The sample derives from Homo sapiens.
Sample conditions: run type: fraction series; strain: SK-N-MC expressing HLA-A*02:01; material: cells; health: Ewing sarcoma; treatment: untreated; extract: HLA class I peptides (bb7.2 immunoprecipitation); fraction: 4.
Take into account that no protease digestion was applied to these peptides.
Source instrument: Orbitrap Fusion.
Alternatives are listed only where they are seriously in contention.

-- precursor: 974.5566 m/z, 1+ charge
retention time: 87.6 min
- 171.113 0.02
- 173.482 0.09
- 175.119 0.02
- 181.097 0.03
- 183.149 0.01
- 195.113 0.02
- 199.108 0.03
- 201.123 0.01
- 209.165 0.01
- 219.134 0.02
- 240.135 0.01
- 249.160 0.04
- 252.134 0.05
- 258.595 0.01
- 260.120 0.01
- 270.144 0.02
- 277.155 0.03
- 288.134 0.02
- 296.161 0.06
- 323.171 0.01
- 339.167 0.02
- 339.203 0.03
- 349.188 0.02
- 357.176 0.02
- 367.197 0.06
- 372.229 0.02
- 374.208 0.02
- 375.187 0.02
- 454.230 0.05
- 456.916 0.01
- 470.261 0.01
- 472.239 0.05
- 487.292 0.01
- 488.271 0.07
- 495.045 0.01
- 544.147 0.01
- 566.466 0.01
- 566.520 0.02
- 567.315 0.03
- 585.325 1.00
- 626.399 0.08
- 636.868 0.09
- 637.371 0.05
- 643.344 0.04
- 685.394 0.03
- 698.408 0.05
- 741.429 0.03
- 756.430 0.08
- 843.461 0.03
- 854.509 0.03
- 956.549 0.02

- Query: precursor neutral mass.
  M = (m/z − 1.00728) × 1 = 973.549 Da.

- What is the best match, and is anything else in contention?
  1. YLLPPTASI, 0.99

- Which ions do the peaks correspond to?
  219.134: y2+
488.271: y5+
585.325: y6+
698.408: y7+
277.155: b2+
487.292: b4+
685.394: b6+
756.430: b7+
843.461: b8+
201.123: y2-H2O+
470.261: y5-H2O+
567.315: y6-H2O+
249.160: a2+
956.549: precursor-H2O+
171.113: internal-PT-CO
181.097: internal-PT-H2O
195.113: internal-PP
199.108: internal-PT
252.134: internal-PTA-H2O
270.144: internal-PTA
296.161: internal-PPT
357.176: internal-PTAS
367.197: internal-PPTA
454.230: internal-PPTAS

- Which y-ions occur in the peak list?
  y2, y5, y6 and y7.